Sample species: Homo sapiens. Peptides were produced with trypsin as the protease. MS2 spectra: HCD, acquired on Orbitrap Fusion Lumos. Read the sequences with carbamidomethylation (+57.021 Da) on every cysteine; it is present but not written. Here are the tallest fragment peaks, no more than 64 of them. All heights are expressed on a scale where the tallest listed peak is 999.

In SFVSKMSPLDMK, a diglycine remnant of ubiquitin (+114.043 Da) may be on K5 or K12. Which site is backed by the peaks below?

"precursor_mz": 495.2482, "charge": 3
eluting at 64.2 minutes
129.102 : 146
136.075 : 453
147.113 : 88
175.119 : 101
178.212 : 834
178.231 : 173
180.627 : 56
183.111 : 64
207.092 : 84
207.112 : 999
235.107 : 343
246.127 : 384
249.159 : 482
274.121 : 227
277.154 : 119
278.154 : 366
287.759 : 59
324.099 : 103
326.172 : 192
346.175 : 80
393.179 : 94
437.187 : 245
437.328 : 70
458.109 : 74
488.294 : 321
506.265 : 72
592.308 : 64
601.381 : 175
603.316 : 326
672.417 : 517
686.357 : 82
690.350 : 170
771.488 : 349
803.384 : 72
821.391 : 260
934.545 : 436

The modification sits at K5, so the peptide is SFVSK(gg)MSPLDMK. Placement on K5 fits y2 at 278.154, y5 at 603.316 and y7 at 821.391; placement on K12 does not.

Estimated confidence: 0.99
Explained peaks: [(207.112, "a2"), (278.154, "y2"), (235.107, "b2"), (603.316, "y5"), (821.391, "y7"), (326.172, "internal PLD"), (690.350, "y6"), (129.102, "y1-H2O"), (393.179, "y3"), (147.113, "y1"), (506.265, "y4"), (803.384, "y7-H2O")]
Probably mixed in: LYCIYVAIGQKR (3+), giving y1 175.119, b2 277.154, b3 437.187, y4 488.294, y5 601.381, y6 672.417, y7 771.488, y8 934.545